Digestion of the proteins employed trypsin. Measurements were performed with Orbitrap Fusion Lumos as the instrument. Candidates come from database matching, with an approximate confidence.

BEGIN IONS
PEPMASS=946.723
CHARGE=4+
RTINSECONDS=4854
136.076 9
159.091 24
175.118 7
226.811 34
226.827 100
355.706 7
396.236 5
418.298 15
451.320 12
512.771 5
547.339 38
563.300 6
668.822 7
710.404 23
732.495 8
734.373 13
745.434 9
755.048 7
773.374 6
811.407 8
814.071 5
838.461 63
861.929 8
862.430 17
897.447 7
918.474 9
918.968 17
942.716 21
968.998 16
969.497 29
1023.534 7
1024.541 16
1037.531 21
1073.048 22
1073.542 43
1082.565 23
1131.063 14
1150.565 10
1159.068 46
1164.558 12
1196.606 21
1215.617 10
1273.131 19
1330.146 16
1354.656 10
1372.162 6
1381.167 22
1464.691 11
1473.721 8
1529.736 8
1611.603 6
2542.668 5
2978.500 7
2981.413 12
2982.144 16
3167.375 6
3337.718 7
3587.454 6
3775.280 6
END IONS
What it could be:
#1 [+304.2071]-LEYQWTNN[+0.9840]IGDAHTIGTRPDNGMLSLGVSYR	0.65
#2 [+304.2071]-LEYQWTN[+0.9840]NIGDAHTIGTRPDNGMLSLGVSYR	0.30
Too few site-determining ions to place the modification firmly.
Fragment ions (first sequence): 175.118 y1, 1082.565 y10, 1196.606 y11, 861.929 y16++, 918.474 y17++, 968.998 y18++, 1037.531 y19++, 1073.048 y20++, 1159.068 y22++, 1215.617 y23++, 1273.131 y24++, 1330.146 y25++, 1473.721 y27++, 418.298 b1, 547.339 b2, 710.404 b3, 838.461 b4, 1024.541 b5, 1354.656 b8, 1150.565 y22-NH3++, 1372.162 y26-NH3++, 136.076 Imm-Y, 159.091 Imm-W, 918.968 y17++ 13C, 969.497 y18++ 13C, 1073.542 y20++ 13C